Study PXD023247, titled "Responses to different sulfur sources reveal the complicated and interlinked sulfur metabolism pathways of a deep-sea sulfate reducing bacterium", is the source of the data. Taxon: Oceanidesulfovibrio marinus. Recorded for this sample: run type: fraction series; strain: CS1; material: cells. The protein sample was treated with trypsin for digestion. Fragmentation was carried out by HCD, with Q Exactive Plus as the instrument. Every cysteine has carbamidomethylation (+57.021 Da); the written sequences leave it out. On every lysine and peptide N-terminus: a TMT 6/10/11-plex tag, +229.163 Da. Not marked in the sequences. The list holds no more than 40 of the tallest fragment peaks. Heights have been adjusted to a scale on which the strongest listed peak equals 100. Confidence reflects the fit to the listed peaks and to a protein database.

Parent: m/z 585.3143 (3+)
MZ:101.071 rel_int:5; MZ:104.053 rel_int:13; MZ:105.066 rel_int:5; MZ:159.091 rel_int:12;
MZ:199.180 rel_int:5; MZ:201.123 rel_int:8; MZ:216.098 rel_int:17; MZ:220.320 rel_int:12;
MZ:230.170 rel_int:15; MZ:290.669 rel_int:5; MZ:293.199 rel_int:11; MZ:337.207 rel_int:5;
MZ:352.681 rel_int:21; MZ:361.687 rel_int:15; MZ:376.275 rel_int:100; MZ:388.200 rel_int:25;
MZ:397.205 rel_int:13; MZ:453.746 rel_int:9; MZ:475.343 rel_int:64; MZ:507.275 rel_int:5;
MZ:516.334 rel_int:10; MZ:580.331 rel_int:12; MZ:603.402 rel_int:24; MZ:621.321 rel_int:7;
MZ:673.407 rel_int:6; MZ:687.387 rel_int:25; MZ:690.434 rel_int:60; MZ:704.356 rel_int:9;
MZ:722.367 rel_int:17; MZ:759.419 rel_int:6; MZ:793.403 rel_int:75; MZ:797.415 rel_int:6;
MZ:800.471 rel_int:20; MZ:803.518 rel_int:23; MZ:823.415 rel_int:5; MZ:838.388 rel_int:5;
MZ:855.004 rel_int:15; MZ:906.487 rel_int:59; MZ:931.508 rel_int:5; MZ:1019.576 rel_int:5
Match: QITDLMDGAGM[+15.9949]K, probability 0.90
Chemical formula: C68[13C]8H130N16[15N]2O24S2
Calculated monoisotopic mass: 1752.9156 Da
Explained intensity: 29%
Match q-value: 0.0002
Species: Oceanidesulfovibrio marinus
Observed mass: 1752.921 Da
Residues the ladder does not order: Q1-D4, D7-A9, G10-M11
Assigned peaks:
MZ:101.071 rel_int:5 annotation:Imm-Q; MZ:104.053 rel_int:13 annotation:Imm-M; MZ:105.066 rel_int:5 annotation:n/a; MZ:159.091 rel_int:12 annotation:n/a;
MZ:199.180 rel_int:5 annotation:n/a; MZ:201.123 rel_int:8 annotation:n/a; MZ:216.098 rel_int:17 annotation:n/a; MZ:220.320 rel_int:12 annotation:n/a;
MZ:230.170 rel_int:15 annotation:tag ion; MZ:290.669 rel_int:5 annotation:y(3)(2+); MZ:293.199 rel_int:11 annotation:n/a; MZ:337.207 rel_int:5 annotation:n/a;
MZ:352.681 rel_int:21 annotation:n/a; MZ:361.687 rel_int:15 annotation:n/a; MZ:376.275 rel_int:100 annotation:y(1); MZ:388.200 rel_int:25 annotation:n/a;
MZ:397.205 rel_int:13 annotation:n/a; MZ:453.746 rel_int:9 annotation:n/a; MZ:475.343 rel_int:64 annotation:n/a; MZ:507.275 rel_int:5 annotation:n/a;
MZ:516.334 rel_int:10 annotation:y(3)-CH4SO; MZ:580.331 rel_int:12 annotation:y(3); MZ:603.402 rel_int:24 annotation:n/a; MZ:621.321 rel_int:7 annotation:n/a;
MZ:673.407 rel_int:6 annotation:n/a; MZ:687.387 rel_int:25 annotation:b(4); MZ:690.434 rel_int:60 annotation:n/a; MZ:704.356 rel_int:9 annotation:n/a;
MZ:722.367 rel_int:17 annotation:n/a; MZ:759.419 rel_int:6 annotation:y(6)-CH4SO; MZ:793.403 rel_int:75 annotation:n/a; MZ:797.415 rel_int:6 annotation:n/a;
MZ:800.471 rel_int:20 annotation:b(5); MZ:803.518 rel_int:23 annotation:n/a; MZ:823.415 rel_int:5 annotation:y(6); MZ:838.388 rel_int:5 annotation:n/a;
MZ:855.004 rel_int:15 annotation:n/a; MZ:906.487 rel_int:59 annotation:n/a; MZ:931.508 rel_int:5 annotation:b(6); MZ:1019.576 rel_int:5 annotation:n/a